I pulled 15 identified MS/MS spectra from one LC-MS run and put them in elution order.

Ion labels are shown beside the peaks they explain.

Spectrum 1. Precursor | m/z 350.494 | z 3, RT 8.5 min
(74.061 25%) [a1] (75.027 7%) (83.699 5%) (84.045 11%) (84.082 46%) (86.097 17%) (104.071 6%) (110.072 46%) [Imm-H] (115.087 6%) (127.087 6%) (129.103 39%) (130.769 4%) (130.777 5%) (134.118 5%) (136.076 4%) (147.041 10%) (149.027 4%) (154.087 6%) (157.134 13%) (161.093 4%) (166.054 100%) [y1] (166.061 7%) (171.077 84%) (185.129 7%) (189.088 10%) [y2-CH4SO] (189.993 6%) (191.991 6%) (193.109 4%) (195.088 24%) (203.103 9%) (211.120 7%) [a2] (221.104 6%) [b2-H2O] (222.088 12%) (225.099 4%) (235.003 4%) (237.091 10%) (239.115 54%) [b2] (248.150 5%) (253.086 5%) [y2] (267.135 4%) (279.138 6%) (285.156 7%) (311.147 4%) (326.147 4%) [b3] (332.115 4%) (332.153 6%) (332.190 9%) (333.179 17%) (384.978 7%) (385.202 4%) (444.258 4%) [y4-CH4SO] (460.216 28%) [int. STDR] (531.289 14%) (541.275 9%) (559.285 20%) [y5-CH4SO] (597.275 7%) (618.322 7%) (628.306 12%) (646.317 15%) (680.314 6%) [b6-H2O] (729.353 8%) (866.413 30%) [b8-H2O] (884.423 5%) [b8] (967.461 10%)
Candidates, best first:
#1 THSTDRVSM[Oxidation]	high
Bonds covered: 4 of 8 | Precursor neutral mass: 1048.460 Da

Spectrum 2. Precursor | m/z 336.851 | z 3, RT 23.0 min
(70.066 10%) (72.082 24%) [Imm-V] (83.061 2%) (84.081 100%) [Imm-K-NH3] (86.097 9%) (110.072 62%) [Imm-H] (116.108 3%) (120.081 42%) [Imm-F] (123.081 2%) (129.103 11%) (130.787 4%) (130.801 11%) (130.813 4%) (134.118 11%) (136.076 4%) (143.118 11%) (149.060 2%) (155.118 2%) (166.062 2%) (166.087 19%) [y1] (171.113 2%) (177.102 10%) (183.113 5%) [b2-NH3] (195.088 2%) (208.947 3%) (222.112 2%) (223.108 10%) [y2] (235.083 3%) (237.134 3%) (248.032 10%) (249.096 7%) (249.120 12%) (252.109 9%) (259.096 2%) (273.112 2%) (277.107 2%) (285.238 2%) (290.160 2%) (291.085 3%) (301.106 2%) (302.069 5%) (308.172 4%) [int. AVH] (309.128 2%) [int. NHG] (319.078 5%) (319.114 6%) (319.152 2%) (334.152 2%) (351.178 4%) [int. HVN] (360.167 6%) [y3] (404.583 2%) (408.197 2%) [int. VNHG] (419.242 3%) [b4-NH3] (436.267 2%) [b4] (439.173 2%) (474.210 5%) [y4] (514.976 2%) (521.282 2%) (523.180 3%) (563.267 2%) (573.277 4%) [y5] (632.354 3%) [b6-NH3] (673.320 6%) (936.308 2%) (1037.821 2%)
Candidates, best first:
#1 KAVHVNHGF	high
Bonds covered: 5 of 8 | Precursor neutral mass: 1007.531 Da

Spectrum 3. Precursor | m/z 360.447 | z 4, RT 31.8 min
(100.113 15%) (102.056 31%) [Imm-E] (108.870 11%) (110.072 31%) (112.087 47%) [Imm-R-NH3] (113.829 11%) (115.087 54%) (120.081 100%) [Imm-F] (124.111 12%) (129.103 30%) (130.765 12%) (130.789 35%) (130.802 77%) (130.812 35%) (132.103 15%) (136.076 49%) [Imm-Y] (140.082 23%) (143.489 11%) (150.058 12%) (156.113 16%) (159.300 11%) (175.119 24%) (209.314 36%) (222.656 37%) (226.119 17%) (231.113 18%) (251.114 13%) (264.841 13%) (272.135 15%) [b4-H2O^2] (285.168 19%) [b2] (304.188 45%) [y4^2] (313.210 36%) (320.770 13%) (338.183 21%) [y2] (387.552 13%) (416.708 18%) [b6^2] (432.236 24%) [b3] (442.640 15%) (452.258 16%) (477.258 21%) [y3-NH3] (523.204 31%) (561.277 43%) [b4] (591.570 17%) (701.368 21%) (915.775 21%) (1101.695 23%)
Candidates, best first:
#1 RQFERDLRRY	high
Bonds covered: 5 of 9 | Precursor neutral mass: 1437.759 Da

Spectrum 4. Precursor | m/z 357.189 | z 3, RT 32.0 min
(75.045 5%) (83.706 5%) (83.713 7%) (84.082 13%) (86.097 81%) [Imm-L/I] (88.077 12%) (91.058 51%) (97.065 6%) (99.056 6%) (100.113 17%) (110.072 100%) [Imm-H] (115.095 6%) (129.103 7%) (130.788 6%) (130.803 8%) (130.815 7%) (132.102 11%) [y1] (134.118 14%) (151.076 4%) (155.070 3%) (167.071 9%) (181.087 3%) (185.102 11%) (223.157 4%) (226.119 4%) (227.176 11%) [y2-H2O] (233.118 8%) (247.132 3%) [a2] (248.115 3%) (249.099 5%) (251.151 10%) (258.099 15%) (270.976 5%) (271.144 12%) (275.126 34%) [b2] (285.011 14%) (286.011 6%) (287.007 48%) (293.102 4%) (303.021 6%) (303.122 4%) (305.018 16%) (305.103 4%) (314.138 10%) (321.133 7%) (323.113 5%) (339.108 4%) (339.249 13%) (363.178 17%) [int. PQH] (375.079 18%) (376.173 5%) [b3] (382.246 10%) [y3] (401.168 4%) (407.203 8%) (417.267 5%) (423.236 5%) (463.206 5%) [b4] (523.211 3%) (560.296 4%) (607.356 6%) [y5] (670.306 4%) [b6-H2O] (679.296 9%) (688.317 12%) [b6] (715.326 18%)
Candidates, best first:
#1 HHTSPQHLL	high
Bonds covered: 5 of 8 | Precursor neutral mass: 1068.545 Da

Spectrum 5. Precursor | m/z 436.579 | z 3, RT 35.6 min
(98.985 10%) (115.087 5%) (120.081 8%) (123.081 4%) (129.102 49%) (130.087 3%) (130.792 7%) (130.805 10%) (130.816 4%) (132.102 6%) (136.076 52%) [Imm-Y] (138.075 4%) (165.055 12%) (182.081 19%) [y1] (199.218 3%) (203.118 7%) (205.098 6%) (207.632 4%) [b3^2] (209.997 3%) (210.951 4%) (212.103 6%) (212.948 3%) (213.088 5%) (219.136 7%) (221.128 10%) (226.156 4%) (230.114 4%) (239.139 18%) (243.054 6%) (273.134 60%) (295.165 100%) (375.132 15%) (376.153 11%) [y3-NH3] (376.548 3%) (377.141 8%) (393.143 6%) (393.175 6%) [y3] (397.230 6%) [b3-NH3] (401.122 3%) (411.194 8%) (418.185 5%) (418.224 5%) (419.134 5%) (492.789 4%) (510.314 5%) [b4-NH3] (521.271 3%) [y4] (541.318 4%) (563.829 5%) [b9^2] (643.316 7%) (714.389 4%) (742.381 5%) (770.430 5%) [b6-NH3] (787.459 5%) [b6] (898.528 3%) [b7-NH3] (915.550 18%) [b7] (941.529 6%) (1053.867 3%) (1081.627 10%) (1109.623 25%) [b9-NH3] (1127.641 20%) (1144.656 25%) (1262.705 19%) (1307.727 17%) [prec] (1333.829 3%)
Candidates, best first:
#1 RTRIPYKPNY	fairly high
Bonds covered: 4 of 9 | Precursor neutral mass: 1306.715 Da

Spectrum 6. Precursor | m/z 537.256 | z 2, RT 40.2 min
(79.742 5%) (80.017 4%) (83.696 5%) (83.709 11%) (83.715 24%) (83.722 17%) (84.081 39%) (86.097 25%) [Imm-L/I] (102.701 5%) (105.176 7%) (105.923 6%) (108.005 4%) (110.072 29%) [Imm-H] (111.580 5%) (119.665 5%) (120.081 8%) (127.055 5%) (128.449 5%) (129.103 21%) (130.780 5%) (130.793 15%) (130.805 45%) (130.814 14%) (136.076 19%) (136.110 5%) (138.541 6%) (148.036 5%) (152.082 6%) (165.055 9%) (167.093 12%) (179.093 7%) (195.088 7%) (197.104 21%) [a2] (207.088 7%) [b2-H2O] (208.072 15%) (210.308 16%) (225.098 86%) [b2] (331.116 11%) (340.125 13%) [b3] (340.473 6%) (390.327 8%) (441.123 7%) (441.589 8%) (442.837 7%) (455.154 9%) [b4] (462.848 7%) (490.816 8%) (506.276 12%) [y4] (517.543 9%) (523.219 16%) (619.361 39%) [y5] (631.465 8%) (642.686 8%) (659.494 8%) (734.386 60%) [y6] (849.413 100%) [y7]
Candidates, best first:
#1 SHDDIVTRM	high
Bonds covered: 4 of 8 | Precursor neutral mass: 1072.497 Da

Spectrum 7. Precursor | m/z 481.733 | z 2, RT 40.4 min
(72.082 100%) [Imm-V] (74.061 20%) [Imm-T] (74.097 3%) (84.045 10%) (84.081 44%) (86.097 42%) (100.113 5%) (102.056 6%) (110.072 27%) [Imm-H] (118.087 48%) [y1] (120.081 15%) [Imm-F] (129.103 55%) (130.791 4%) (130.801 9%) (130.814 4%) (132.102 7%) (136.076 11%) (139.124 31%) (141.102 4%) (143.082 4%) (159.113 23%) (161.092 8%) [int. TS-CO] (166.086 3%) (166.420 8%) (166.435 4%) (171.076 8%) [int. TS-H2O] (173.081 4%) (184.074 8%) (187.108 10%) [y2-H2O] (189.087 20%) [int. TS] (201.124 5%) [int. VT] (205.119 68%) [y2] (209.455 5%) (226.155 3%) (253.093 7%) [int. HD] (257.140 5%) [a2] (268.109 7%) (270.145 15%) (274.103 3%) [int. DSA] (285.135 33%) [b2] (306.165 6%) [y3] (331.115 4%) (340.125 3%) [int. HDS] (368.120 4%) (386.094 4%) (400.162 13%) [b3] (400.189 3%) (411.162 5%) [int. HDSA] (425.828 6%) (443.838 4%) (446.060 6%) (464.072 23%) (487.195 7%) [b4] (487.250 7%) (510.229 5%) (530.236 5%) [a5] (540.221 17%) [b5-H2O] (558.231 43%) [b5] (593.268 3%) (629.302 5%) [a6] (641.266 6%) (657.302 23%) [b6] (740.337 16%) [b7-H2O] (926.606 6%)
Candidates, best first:
#1 FHDSAVTSV	high
Bonds covered: 7 of 8 | Precursor neutral mass: 961.451 Da

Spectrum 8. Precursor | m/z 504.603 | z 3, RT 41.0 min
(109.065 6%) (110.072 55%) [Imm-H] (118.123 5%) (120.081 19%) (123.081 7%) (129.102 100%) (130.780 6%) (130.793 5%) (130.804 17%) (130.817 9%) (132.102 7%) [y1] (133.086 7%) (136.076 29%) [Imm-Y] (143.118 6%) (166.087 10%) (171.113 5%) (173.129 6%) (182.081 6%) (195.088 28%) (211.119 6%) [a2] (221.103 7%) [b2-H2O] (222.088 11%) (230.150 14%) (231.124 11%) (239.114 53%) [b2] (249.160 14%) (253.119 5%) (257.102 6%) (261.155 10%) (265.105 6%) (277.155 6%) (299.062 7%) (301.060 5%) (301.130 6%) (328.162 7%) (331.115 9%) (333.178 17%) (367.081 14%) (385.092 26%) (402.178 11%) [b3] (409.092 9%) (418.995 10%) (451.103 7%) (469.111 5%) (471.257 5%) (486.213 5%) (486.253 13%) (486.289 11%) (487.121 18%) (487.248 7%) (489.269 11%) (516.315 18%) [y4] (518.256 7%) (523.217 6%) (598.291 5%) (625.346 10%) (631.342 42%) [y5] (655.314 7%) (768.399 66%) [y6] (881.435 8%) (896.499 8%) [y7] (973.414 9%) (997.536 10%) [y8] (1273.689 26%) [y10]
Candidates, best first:
#1 THYLTKHDVERL	high
Bonds covered: 8 of 11 | Precursor neutral mass: 1510.787 Da

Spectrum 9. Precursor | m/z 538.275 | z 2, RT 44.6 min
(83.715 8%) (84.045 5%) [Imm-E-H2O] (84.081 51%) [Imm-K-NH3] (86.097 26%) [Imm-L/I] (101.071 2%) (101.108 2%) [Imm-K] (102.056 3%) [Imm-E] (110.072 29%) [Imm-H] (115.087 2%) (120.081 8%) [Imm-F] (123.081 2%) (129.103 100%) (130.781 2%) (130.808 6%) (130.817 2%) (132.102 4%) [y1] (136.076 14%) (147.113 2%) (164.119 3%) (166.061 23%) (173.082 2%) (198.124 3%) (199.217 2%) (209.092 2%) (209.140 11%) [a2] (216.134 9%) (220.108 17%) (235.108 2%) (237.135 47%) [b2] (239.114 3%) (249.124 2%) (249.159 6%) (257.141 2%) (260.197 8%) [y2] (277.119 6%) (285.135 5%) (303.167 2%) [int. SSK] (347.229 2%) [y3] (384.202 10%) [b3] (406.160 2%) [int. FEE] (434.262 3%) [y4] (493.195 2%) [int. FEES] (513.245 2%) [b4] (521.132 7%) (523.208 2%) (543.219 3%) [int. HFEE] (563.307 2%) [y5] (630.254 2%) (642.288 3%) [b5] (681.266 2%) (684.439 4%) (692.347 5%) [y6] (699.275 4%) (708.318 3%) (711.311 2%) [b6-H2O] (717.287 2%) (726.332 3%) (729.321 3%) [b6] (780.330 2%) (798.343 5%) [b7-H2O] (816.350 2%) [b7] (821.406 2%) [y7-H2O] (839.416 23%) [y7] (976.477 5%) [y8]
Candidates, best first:
#1 VHFEESSKL	high
Bonds covered: 8 of 8 | Precursor neutral mass: 1074.535 Da

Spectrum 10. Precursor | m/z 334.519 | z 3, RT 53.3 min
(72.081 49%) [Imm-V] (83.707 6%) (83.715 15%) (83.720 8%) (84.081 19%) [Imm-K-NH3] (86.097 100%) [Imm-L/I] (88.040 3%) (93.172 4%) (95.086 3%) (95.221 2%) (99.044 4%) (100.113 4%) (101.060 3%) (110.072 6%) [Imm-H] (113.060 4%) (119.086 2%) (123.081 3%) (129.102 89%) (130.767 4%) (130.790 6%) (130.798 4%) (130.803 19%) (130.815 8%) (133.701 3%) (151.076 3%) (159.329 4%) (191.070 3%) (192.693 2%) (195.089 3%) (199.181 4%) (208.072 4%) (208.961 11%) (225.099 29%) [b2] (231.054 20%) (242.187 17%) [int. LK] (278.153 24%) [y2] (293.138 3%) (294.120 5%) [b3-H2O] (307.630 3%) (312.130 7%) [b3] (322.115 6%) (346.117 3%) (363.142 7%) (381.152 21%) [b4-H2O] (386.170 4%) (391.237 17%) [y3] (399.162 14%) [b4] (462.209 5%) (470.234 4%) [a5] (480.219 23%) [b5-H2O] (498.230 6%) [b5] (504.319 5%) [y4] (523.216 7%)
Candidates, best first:
#1 SHSSVILKM	high
Bonds covered: 6 of 8 | Precursor neutral mass: 1000.535 Da

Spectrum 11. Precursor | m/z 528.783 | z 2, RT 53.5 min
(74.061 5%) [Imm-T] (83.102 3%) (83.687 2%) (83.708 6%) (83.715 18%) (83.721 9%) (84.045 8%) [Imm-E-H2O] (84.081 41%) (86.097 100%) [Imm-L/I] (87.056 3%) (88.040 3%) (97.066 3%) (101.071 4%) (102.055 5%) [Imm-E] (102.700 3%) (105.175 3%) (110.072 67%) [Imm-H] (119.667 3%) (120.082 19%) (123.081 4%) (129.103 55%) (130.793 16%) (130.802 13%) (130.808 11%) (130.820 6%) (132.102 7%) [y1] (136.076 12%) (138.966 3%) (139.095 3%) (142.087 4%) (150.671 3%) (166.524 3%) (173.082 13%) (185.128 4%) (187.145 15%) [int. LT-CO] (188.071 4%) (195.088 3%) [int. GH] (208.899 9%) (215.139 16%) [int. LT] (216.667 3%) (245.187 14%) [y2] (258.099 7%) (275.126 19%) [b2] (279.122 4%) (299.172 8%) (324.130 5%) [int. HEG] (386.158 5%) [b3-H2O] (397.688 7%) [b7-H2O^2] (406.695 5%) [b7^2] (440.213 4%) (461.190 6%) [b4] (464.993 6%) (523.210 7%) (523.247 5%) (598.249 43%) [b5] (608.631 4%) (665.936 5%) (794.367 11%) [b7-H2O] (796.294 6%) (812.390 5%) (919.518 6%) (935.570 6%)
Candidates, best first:
#1 HHEGHLTLL	high
Bonds covered: 5 of 8 | Precursor neutral mass: 1055.551 Da

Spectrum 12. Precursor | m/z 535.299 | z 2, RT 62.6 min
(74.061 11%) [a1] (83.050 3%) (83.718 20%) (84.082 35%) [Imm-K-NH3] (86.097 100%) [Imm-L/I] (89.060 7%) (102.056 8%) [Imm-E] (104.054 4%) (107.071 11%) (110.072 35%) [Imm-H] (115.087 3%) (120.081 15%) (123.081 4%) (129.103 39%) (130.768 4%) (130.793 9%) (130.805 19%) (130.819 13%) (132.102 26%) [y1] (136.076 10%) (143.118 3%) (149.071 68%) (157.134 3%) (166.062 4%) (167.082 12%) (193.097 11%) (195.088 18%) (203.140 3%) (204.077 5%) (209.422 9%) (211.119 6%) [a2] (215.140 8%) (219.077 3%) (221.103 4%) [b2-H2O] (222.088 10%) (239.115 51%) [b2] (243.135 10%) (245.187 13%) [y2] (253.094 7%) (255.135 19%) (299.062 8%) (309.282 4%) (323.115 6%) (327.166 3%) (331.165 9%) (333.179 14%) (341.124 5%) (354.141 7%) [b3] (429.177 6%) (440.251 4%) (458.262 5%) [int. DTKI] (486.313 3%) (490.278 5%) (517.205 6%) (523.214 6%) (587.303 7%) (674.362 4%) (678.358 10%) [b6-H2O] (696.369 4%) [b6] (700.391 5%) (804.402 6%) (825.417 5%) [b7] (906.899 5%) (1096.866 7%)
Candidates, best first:
#1 THDTKIELL	high
Bonds covered: 5 of 8 | Precursor neutral mass: 1068.583 Da

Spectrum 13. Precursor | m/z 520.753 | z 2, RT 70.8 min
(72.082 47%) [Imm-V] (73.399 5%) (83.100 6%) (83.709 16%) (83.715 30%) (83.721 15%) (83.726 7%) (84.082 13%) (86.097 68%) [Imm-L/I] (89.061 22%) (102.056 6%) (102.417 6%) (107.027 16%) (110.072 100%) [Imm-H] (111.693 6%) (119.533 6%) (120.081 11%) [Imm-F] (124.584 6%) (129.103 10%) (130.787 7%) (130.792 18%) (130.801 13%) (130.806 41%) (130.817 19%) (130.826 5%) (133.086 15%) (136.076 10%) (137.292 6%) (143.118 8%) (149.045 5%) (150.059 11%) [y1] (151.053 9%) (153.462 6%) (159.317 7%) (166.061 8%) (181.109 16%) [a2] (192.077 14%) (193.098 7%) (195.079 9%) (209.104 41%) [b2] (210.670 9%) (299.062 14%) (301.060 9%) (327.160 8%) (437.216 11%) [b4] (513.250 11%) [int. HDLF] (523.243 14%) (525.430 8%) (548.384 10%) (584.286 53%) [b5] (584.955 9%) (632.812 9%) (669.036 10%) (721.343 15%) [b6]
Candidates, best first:
#1 AHDLFHAVM	high
Bonds covered: 5 of 8 | Precursor neutral mass: 1039.491 Da

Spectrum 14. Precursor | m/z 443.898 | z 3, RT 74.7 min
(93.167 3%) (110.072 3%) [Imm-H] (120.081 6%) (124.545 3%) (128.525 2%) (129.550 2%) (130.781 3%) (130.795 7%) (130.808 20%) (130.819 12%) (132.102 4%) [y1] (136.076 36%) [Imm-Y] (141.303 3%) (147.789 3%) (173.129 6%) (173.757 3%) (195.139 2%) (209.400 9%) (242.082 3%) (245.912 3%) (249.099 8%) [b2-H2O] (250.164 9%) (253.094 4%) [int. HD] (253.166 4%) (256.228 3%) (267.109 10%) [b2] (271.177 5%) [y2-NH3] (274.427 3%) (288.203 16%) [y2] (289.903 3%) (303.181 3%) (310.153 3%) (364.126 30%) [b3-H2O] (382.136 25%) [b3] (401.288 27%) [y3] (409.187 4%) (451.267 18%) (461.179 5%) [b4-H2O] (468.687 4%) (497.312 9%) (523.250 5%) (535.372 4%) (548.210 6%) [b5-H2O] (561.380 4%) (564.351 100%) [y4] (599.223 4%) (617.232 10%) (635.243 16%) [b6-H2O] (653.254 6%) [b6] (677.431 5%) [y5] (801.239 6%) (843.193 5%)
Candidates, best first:
#1 EHDPSSIYLRI	high
Bonds covered: 7 of 10 | Precursor neutral mass: 1328.672 Da

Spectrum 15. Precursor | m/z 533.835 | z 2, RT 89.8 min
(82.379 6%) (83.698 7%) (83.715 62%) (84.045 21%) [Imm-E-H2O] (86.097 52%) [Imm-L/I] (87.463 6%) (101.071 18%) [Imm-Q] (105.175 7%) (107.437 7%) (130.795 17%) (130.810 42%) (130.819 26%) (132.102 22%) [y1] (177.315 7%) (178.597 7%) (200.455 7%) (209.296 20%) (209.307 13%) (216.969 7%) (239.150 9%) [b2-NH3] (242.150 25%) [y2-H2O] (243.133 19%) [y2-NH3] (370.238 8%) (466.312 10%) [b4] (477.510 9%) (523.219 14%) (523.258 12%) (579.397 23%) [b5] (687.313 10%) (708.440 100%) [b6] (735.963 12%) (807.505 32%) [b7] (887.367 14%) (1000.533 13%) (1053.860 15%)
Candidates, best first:
#1 VRPLIEVQL	high
Bonds covered: 5 of 8 | Precursor neutral mass: 1065.655 Da

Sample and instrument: This sample is of Homo sapiens origin. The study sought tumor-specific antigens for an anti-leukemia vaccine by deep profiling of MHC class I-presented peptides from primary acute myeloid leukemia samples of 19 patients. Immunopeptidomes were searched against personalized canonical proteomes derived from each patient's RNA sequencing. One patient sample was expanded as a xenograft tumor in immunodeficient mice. Sample conditions: material: leukemic blasts; clinical group: acute myeloid leukemia; extract: MHC class I peptides. A protease was not used on the sample before the peptides were measured. Instrument used: Q Exactive HF.